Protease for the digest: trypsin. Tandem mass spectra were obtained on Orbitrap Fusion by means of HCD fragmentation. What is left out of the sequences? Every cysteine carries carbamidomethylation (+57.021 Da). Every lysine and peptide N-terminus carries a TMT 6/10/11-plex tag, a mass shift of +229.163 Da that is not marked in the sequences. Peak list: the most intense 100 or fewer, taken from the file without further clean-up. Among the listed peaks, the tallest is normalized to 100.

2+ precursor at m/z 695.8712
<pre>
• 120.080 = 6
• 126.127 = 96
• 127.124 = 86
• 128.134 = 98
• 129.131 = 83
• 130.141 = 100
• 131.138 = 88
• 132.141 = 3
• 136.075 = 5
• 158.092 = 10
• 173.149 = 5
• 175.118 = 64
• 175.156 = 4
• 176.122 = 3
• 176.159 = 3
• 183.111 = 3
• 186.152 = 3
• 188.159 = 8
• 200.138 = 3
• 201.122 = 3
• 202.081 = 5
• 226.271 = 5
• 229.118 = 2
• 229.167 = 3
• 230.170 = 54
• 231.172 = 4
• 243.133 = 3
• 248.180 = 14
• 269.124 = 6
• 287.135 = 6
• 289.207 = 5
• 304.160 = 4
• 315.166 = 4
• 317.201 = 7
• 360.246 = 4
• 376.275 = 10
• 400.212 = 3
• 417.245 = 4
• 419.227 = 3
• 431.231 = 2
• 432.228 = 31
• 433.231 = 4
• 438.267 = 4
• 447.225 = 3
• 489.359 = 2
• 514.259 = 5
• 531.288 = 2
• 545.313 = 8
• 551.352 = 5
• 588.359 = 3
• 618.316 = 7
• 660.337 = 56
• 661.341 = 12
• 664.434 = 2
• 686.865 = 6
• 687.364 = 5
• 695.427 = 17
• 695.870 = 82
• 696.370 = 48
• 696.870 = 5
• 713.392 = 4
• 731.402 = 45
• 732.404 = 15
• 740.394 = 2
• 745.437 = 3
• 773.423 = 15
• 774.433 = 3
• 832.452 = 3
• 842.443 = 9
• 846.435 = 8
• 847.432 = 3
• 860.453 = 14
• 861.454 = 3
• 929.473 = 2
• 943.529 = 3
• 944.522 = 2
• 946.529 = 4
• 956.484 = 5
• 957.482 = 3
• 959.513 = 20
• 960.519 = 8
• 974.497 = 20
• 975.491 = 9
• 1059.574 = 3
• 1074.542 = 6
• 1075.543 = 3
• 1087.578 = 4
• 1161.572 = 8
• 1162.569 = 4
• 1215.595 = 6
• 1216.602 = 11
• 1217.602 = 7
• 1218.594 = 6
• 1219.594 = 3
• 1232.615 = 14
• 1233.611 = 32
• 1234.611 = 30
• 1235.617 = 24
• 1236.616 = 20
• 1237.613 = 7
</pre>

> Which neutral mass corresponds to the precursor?
Evaluating 2 × (m/z − 1.00728) gives 1389.728 Da.

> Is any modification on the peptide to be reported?
No, none.

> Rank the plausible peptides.
1. SDIDLSNLER | 99%

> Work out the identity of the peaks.
* 175.118 = y1
* 304.160 = y2
* 417.245 = y3
* 531.288 = y4
* 618.316 = y5
* 731.402 = y6
* 846.435 = y7
* 959.513 = y8
* 1074.542 = y9
* 317.201 = b1
* 432.228 = b2
* 545.313 = b3
* 660.337 = b4
* 773.423 = b5
* 860.453 = b6
* 974.497 = b7
* 1087.578 = b8
* 158.092 = y1-NH3
* 287.135 = y2-NH3
* 514.259 = y4-NH3
* 713.392 = y6-H2O
* 842.443 = b6-H2O
* 956.484 = b7-H2O
* 289.207 = a1
* 686.865 = parent-H2O(2+)
* 695.870 = parent(2+)
* 183.111 = int(LS-H2O)
* 201.122 = int(LS)
* 202.081 = int(SN)
* 229.118 = int(DI)
* 243.133 = int(LE)
* 315.166 = int(LSN)
* 230.170 = whole tag
* 126.127 = tag reporter
* 127.124 = tag reporter
* 128.134 = tag reporter
* 129.131 = tag reporter
* 130.141 = tag reporter
* 131.138 = tag reporter
* 132.141 = tag reporter iso1
* 176.122 = y1 iso1
* 231.172 = whole tag iso1
* 433.231 = b2 iso1
* 661.341 = b4 iso1
* 687.364 = parent-H2O(2+) iso1
* 696.370 = parent(2+) iso1
* 696.870 = parent(2+) iso2
* 732.404 = y6 iso1
* 774.433 = b5 iso1
* 847.432 = y7 iso1
* 861.454 = b6 iso1
* 957.482 = b7-H2O iso1
* 960.519 = y8 iso1
* 1075.543 = y9 iso1

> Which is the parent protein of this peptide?
Large ribosomal subunit protein mL38 (MRPL38, Q96DV4), residues 38 to 47.